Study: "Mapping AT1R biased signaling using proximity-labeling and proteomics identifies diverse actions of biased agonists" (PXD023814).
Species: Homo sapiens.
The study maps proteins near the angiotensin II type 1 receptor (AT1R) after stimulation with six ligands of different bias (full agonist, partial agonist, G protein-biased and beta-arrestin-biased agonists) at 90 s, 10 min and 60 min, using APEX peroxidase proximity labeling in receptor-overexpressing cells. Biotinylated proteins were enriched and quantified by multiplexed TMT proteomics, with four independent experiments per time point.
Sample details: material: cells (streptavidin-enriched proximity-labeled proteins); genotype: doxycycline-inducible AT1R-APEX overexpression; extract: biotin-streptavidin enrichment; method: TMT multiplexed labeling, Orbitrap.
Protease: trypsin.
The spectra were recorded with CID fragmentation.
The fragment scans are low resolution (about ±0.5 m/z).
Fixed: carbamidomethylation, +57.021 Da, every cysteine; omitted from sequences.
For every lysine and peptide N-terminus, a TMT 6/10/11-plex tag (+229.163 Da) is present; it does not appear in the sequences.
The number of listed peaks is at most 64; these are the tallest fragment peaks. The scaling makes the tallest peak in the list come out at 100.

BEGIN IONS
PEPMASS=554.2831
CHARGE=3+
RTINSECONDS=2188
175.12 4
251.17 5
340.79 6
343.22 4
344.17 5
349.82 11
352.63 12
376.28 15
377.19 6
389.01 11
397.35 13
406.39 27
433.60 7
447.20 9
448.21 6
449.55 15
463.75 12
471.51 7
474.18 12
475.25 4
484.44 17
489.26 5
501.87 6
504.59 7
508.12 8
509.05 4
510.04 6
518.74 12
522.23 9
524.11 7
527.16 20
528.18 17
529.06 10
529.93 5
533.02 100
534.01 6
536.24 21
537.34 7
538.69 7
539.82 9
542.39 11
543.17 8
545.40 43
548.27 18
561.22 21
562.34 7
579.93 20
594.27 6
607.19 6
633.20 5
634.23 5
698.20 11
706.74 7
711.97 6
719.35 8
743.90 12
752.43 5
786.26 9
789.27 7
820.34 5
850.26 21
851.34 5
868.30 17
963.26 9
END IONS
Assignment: M(ox)MVQDLHSALDR, probability 75%; or MM(ox)VQDLHSALDR, probability 20%
Precursor neutral mass: 1659.827 Da
Explained peaks under the best match: {"y1": 175.12, "y4": 474.18, "y5": 561.22, "y6": 698.20, "y6^2": 349.82, "y7^2": 406.39, "y8^2": 463.75, "b2": 508.12, "b3": 607.19, "b5": 850.26, "b6": 963.26, "b8^2": 594.27, "b11^2": 743.90, "y7-18^2": 397.35, "y9-18^2": 518.74, "p-18^3": 548.27, "y4 13C": 475.25, "y5 13C": 562.34, "b5 13C": 851.34}